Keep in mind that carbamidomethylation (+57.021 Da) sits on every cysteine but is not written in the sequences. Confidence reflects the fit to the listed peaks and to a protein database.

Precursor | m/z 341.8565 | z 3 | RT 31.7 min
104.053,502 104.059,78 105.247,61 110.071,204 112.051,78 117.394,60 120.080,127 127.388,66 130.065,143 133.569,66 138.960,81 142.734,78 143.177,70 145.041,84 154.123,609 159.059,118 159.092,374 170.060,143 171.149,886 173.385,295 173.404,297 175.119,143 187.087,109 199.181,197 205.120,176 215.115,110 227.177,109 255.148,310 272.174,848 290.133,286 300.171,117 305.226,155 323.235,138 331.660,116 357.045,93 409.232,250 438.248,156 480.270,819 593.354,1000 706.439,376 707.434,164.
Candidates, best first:
- MWLLAHPR (prob. 99%)
Modifications: none | Elemental formula: C48H74N14O9S | Calculated mass: 1022.5484 Da | Precursor mass error: -0.7 ppm | Matched intensity: 58%
Fragment annotation:
175.119 y1
272.174 y2
409.232 y3
205.120 y3^2
480.270 y4
593.354 y5
706.439 y6
255.148 y2-NH3
438.248 y7-NH3^2
290.133 a2
199.181 internal-LL-CO
227.177 internal-LL
300.171 internal-WL
104.053 imm M
110.071 imm H
159.092 imm W

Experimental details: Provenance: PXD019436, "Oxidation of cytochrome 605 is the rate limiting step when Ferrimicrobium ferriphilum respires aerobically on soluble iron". Species: Ferrimicrobium acidiphilum DSM 19497. Sample conditions: run type: fraction series; strain: DSM 19497; material: cells; fraction: basic reverse phase fraction 04. Enzymatic digestion was performed using trypsin. MS2 spectra: HCD, acquired on Orbitrap Fusion.